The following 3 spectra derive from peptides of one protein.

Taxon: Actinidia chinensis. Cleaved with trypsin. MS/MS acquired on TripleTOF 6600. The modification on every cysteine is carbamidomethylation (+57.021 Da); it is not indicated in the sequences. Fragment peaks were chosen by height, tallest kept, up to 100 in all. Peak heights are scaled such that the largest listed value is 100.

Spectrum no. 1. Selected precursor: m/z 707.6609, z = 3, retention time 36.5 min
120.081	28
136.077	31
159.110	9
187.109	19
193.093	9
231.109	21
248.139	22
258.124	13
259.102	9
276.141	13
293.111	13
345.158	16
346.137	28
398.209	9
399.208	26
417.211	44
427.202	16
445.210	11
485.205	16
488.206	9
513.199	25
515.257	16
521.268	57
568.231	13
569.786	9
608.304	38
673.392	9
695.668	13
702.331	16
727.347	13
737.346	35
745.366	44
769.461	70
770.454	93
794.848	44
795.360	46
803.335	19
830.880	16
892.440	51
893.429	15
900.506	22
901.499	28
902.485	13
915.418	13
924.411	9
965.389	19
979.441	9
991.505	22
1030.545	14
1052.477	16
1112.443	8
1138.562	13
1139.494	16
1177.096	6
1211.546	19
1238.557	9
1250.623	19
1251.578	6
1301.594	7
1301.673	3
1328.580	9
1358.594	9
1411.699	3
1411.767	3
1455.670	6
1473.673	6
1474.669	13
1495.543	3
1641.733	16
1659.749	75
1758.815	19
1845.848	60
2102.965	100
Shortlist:
1. QFSVADGDYFVFHSPYNK	99%
Matched peaks: 1659.75 -> y_14, 1845.85 -> y_16, 521.27 -> y_4, 892.44 -> y_7, 794.85 -> y_13²⁺, 745.37 -> y_6, 608.30 -> y_5, 737.35 -> y_12²⁺, 136.08 -> immonium Y, 120.08 -> immonium F, 346.14 -> b_3-NH3, 991.51 -> y_8, 248.14 -> a_2, 187.11 -> int(SV), 803.34 -> b_8-NH3, 965.39 -> b_9-H2O, 1211.55 -> b_11-H2O, 1758.82 -> y_15, 515.26 -> b_5-H2O, 1641.73 -> y_14-H2O, 345.16 -> b_3-H2O, 1138.56 -> y_9, 258.12 -> b_2-H2O, 727.35 -> y_6-H2O, 445.21 -> b_4-NH3, 569.79 -> y_9²⁺, 979.44 -> b_17-NH3²⁺, 1358.59 -> b_12-H2O, 1455.67 -> y_12-H2O, 1473.67 -> y_12

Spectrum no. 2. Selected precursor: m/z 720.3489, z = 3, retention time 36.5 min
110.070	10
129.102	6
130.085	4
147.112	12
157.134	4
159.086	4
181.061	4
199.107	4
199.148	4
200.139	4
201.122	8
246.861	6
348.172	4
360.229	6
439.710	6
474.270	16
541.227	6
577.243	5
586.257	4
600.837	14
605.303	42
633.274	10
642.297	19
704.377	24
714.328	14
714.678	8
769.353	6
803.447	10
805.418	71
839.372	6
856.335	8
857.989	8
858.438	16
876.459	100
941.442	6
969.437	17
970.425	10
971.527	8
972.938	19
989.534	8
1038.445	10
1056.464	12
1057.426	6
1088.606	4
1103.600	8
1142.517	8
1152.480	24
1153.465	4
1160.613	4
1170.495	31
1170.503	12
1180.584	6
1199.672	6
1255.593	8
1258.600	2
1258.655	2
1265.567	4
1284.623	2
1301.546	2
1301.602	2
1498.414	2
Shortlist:
1. EGQHPFCLSNIATVMNVGGK	99%
Matched peaks: 876.46 -> y_9, 805.42 -> y_8, 605.30 -> y_6, 1152.48 -> b_10-H2O, 704.38 -> y_7, 642.30 -> b_11²⁺, 969.44 -> b_8, 858.44 -> y_9-H2O, 474.27 -> y_5, 1056.46 -> b_9, 1170.50 -> b_10, 147.11 -> y_1, 110.07 -> immonium H, 1038.45 -> b_9-H2O, 989.53 -> y_10, 1103.60 -> y_11, 201.12 -> int(LS), 714.68 -> parent-NH3³⁺, 856.34 -> b_7, 971.53 -> y_10-H2O, 129.10 -> y_1-H2O, 360.23 -> y_4, 769.35 -> b_14-NH3²⁺, 941.44 -> b_17-NH3²⁺, 577.24 -> b_10-NH3²⁺, 1153.47 -> b_10-NH3, 130.09 -> y_1-NH3, 1265.57 -> b_11-H2O

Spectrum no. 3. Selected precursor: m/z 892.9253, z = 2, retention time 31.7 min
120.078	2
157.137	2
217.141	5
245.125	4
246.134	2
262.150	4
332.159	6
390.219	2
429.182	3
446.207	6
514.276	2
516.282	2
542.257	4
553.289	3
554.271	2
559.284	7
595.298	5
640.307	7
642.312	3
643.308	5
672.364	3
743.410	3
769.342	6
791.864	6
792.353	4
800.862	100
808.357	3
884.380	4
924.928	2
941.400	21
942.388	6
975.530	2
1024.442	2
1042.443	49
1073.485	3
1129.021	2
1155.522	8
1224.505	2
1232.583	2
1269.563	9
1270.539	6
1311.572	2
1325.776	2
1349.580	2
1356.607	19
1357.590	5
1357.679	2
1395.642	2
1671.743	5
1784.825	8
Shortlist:
1. LAPFSNLTGDESYQSR	99%
Matched peaks: 800.86 -> y_14²⁺, 1042.44 -> y_9, 941.40 -> y_8, 1356.61 -> y_12, 1269.56 -> y_11, 1155.52 -> y_10, 559.28 -> int(PFSNL), 640.31 -> y_5, 332.16 -> int(PFS), 446.21 -> int(PFSN), 769.34 -> y_6, 791.86 -> y_14-H2O²⁺, 1671.74 -> y_15, 245.13 -> y_2-NH3, 262.15 -> y_2, 792.35 -> y_14-NH3²⁺, 884.38 -> y_7, 743.41 -> b_7, 120.08 -> immonium F, 516.28 -> b_5, 1024.44 -> y_9-H2O, 1232.58 -> b_12, 1395.64 -> b_13

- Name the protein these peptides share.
  Hydroxymethylglutaryl-CoA synthase (CEY00_Acc28869, A0A2R6PI20).

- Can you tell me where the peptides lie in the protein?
  QFSVADGDYFVFHSPYNK (238-255), LAPFSNLTGDESYQSR (284-299), EGQHPFCLSNIATVMNVGGK (375-394).

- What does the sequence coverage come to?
  12% (54 of 463 residues).